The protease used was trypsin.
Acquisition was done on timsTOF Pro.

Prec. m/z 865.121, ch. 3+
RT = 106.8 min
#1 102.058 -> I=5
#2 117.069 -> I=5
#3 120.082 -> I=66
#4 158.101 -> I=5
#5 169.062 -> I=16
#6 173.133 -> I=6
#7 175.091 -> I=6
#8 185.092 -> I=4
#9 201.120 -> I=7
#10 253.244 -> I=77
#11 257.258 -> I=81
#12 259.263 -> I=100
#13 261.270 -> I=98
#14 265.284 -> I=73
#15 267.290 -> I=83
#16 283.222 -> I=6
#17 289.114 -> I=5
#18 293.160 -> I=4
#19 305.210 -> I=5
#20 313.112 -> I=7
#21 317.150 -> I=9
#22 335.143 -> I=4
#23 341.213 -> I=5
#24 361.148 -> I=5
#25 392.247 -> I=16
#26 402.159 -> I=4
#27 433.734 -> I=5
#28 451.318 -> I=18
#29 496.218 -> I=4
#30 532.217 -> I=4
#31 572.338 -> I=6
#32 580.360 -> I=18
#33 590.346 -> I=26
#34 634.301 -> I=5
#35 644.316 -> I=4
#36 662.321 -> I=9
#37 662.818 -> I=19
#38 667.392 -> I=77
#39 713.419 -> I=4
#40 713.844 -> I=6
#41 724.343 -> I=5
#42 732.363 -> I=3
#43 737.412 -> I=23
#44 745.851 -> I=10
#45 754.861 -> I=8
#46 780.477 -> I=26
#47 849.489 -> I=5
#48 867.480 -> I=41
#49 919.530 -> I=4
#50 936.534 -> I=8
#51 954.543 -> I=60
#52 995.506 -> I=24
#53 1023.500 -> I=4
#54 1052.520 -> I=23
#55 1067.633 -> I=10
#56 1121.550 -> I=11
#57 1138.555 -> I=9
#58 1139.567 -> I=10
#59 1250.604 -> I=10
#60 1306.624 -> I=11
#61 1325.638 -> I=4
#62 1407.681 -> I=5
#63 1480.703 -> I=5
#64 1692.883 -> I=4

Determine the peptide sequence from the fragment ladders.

For the precursor at m/z 865.121 in charge state 3+, the neutral mass is 2592.341 Da.

We read the y series from the C-terminus, starting from water plus a proton (19.018):
y1 451.318: +432.300 = K(+304.21)
y2 580.360: +129.042 = E
y3 667.392: +87.032 = S
y4 780.477: +113.085 = L/I
y6 954.543: +174.066 = perhaps S + S
y7 1067.633: +113.090 = L/I
Intact peptide (MH+) less the final y ion: 1525.72 = unidentified residues

From a start of one proton (1.007), the b ions read from the N-terminal end:
b1 392.247: +391.240 = S with the terminal +304.21
b3 590.346: +198.099 = possibly P + T (order not shown)
b4 737.412: +147.066 = F
b6 995.506: +258.094 = perhaps E + E
b7 1052.520: +57.014 = G
b8 1139.567: +87.047 = S

Across the two ladders, b 1139.567 to the complement of y 1067.633: 387.16 = unidentified residues

These steps get as far as [TMTpro]-S<198.099>F<258.094>GS<387.16>L<174.066>LSEK[TMTpro], leaving the gaps open. L stands for leucine or isoleucine, which have the same mass.

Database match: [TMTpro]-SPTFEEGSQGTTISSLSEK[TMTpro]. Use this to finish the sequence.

The gap of 198.099 is PT, calculated 198.100.
The gap of 258.094 is EE, calculated 258.085.
The gap of 387.16 is QGTT, calculated 387.175.
The gap of 174.066 is SS, calculated 174.064.
Calculated mass 2592.342 Da; observed 2592.341 Da.

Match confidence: near certain, 99%
Marked peaks: 120.082: imm. F, 392.247: b1, 402.159: internal-EGSQ, 451.318: y1, 572.338: b3-H2O, 580.360: y2, 590.346: b3, 667.392: y3, 737.412: b4, 780.477: y4, 849.489: y5-H2O, 936.534: y6-H2O, 954.543: y6, 995.506: b6, 1052.520: b7, 1067.633: y7, 1121.550: b8-H2O, 1139.567: b8, 1250.604: b9-NH3, 1306.624: b10-H2O, 1407.681: b11-H2O